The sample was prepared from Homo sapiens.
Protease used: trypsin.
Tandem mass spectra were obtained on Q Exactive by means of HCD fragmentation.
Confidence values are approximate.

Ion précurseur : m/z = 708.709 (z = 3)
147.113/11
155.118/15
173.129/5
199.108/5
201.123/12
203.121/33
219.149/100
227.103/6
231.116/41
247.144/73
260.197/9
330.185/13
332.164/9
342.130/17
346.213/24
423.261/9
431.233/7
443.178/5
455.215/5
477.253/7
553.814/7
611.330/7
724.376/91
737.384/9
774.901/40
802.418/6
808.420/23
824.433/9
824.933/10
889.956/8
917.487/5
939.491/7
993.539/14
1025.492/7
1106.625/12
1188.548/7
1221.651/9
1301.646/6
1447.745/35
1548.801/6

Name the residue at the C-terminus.
K, lysine.

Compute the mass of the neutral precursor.
Subtract 1.00728 from the m/z and multiply the result by 3: 2123.105 Da.

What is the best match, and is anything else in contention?
FVVMVTPEDLK[Carbamidomethyl]ANAEYIK, 0.90

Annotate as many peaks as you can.
219.149 = a2 | 724.376 = y12^2 | 247.144 = b2 | 231.116 = int VM | 774.901 = y13^2 | 1447.745 = y12 | 203.121 = int VM-CO | 346.213 = b3 | 808.420 = y7 | 342.130 = int PED | 993.539 = y8 | 330.185 = int VVM | 201.123 = int VT | 1106.625 = y9 | 147.113 = y1 | 824.933 = y14^2 isotope | 737.384 = y6 | 824.433 = y14^2 | 260.197 = y2 | 1221.651 = y10 | 423.261 = y3 | 332.164 = int MVT | 889.956 = y15^2 | 553.814 = y9^2 | 611.330 = y10^2 | 431.233 = int VMVT | 477.253 = b4 | 939.491 = y16^2 | 1548.801 = y13 | 227.103 = int PE | 173.129 = int VT-CO | 199.108 = int TP | 443.178 = int TPED | 455.215 = int PEDL

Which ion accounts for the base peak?
The identity of the m/z 219.149 peak is a2: the first 2 residues (FV), charge 1+, minus CO.